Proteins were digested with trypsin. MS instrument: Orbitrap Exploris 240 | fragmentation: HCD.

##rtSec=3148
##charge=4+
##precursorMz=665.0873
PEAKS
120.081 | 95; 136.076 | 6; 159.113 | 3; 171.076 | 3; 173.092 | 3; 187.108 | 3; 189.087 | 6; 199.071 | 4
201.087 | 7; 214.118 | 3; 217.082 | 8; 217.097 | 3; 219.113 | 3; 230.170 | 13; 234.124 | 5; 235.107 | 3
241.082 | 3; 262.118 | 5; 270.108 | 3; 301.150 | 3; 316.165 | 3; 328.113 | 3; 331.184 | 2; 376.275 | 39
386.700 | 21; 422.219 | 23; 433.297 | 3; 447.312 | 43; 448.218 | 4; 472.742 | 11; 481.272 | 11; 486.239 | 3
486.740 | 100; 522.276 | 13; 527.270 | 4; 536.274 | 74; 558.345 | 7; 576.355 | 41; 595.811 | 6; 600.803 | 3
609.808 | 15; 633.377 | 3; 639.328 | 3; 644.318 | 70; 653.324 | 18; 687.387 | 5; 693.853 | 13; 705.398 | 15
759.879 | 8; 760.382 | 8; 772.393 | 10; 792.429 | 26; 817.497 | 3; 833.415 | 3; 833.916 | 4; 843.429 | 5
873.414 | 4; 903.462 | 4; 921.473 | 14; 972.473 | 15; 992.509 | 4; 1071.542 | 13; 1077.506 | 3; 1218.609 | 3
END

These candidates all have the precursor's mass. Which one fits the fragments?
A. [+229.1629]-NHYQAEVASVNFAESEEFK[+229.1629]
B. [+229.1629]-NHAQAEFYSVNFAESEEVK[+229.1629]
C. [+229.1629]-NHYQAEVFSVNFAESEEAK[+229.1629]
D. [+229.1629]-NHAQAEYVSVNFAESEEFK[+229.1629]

Answer: C
Counting the matched b and y ions gives 10 for A, 2 for B, 21 for C and 2 for D.

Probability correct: 99%
Annotation: Imm-F 120.081, Imm-Y 136.076, SV-CO internal 159.113, AE-CO internal 173.092, SV internal 187.108, ES-CO internal 189.087, ES-H2O internal 199.071, AE internal 201.087, VN internal 214.118, ES internal 217.082, FS-H2O internal 217.097, FA internal 219.113, intact tag 230.170, NF-CO internal 234.124, FS internal 235.107, NF internal 262.118, SVN internal 301.150, y1 376.275, b4++ 386.700, b5++ 422.219, y2 447.312, FSVN internal 448.218, b2 481.272, b6++ 486.740, b7-H2O++ 527.270, b7++ 536.274, y3-H2O 558.345, y3 576.355, b8-H2O++ 600.803, b8++ 609.808, b9-H2O++ 644.318, b9++ 653.324, y4-H2O 687.387, b10-H2O++ 693.853, y4 705.398, b11++ 759.879, b11++ isotope 760.382, b4 772.393, y5 792.429, b12++ 833.415, b12++ isotope 833.916, b5 843.429, y6-H2O 903.462, y6 921.473, b6 972.473, y7 992.509, b7 1071.542, b8 1218.609